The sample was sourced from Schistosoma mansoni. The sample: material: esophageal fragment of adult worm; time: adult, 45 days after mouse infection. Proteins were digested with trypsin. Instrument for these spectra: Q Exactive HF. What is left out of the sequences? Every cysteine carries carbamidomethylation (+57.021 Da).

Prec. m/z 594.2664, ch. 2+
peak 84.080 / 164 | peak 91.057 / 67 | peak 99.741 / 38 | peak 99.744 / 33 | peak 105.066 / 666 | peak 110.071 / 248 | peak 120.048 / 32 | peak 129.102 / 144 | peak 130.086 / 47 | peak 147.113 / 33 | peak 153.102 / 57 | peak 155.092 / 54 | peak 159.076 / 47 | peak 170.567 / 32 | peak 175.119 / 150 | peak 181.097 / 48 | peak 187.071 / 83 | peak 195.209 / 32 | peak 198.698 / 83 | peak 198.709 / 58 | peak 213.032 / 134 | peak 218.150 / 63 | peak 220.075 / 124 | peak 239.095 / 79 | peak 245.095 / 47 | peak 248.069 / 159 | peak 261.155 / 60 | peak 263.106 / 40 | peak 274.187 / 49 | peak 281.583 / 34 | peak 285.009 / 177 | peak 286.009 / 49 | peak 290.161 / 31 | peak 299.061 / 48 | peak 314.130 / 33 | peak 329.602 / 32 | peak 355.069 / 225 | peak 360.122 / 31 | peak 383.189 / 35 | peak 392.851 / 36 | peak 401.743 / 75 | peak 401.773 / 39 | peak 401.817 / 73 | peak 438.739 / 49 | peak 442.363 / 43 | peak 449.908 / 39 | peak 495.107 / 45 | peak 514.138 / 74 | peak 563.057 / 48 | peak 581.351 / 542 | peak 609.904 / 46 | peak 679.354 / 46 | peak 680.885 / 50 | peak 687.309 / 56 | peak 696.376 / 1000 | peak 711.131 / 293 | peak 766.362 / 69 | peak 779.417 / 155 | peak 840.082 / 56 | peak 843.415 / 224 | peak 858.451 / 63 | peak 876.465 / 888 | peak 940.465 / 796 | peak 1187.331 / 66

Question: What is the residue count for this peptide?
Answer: Its length is 10 residues.

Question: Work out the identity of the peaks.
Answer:
* 175.12 = y1 +R
* 274.19 = y2 +V
* 581.35 = y5 +GHI
* 696.38 = y6 +N[+0.9840]
* 843.42 = y7 +M[+15.9949]
* 940.47 = y8 +P
* 248.07 = b2 +SC
* 679.35 = y6-NH3
* 779.42 = y7-CH4SO
* 876.47 = y8-CH4SO
* 220.08 = a2
* 360.12 = int PM[+15.9949]N[+0.9840]
* 110.07 = imm H

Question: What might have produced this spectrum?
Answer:
1. SCPM[+15.9949]N[+0.9840]GHIVR [secure, 98%]

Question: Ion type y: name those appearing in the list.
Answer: y1, y2, y5, y6, y7 and y8.

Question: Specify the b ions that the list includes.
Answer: b2.